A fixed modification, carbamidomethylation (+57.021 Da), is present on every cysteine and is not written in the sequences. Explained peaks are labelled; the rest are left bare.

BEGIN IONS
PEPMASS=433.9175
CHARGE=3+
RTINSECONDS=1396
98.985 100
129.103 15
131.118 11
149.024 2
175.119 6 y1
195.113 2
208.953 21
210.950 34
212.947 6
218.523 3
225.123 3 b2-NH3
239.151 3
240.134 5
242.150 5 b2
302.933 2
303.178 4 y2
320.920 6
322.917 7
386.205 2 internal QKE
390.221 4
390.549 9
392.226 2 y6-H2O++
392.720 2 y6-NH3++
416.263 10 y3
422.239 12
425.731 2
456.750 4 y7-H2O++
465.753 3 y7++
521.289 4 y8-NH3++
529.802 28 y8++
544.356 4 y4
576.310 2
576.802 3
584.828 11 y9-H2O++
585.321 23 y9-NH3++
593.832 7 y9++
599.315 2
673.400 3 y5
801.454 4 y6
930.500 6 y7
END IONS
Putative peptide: LQKEQEKLQR - 0.99
PTMs: none | Calculated mass: 1298.7306 Da | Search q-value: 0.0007 | Protein match: Eukaryotic translation initiation factor 4B (EIF4B, P23588) | Residues: 380-389 | Protein's organism: Homo sapiens | Measured neutral mass: 1298.731 Da

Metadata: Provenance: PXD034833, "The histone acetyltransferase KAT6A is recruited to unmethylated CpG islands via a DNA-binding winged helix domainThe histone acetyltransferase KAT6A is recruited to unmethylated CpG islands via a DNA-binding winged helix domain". Taxonomy: Homo sapiens. Sample details: strain: HEK293; material: cells; extract: FLAG immunoprecipitation. enzyme=trypsin. Fragmentation: HCD; instrument: Q Exactive HF.